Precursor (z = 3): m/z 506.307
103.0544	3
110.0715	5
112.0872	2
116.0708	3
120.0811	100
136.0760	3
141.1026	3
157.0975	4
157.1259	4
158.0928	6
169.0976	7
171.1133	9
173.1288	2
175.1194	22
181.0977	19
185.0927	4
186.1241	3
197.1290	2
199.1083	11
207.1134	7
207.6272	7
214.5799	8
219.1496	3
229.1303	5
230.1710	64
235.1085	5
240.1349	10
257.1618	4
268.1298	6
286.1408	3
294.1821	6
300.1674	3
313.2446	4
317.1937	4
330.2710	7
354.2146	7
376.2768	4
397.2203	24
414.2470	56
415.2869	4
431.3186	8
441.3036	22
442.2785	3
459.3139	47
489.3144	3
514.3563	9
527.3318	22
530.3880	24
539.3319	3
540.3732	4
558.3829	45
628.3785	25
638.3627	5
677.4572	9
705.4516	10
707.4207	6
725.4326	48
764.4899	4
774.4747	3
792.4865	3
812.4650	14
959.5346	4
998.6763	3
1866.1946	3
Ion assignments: 120.0811 (immonium F), 230.1710 (intact tag), 414.2470 (y4+), 725.4326 (y7+), 459.3139 (b2+), 558.3829 (b3+), 628.3785 (y6+), 397.2203 (y4-NH3+), 530.3880 (a3+), 175.1194 (y1+), 441.3036 (b2-H2O+), 527.3318 (y5+), 181.0977 (internal-PT-H2O), 812.4650 (y8+), 199.1083 (internal-PT), 240.1349 (internal-PAA), 705.4516 (b4+), 171.1133 (internal-PT-CO), 677.4572 (a4+), 431.3186 (a2+), 330.2710 (a1+), 169.0976 (internal-PA), 207.6272 (y4++), 207.1134 (internal-FS-CO), 354.2146 (y7-H2O++), 707.4207 (y7-H2O+), 158.0928 (y1-NH3+), 268.1298 (internal-SPT-H2O), 229.1303 (y2-NH3+), 235.1085 (internal-FS), 157.0975 (internal-SP-CO), 540.3732 (b3-H2O+), 959.5346 (y9+), 764.4899 (a5+), 185.0927 (internal-SP), 317.1937 (y3+), 792.4865 (b5+), 141.1026 (internal-PA-CO), 300.1674 (y3-NH3+), 774.4747 (b5-H2O+), 286.1408 (internal-SPT), 112.0872 (immonium R-NH3)
Rank 1: K(tmt)TVFSPTLPAAR - 0.90; alternatively (tmt)-KTVFSPTLPAAR - 0.10
PTMs: a TMT 6/10/11-plex tag on K1
Molecular formula: C67[13C]4H118N17[15N]O18
Intensity explained: 89%
Bond coverage: 9 of 11
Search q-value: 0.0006
Protein: Zinc finger CCCH-type antiviral protein 1 (ZC3HAV1, Q7Z2W4)
Residues the ladder does not order: K1-T2

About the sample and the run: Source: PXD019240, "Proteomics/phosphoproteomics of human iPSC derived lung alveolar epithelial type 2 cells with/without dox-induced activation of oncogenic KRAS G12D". Sample from Homo sapiens. Experimental condition: strain: iPSC line with NKX2-1 GFP and SFTPC tdTomato reporters; material: iPSC-derived alveolar epithelial type 2 cells; genotype: doxycycline-inducible KRAS G12D in AAVS1; extract: whole proteome; tmt mix: doxycycline vs vehicle. Protease for the digest: trypsin. Spectrometer: Q Exactive HF-X. Fragment peaks have been charge-reduced to 1+ wherever their charge could be determined.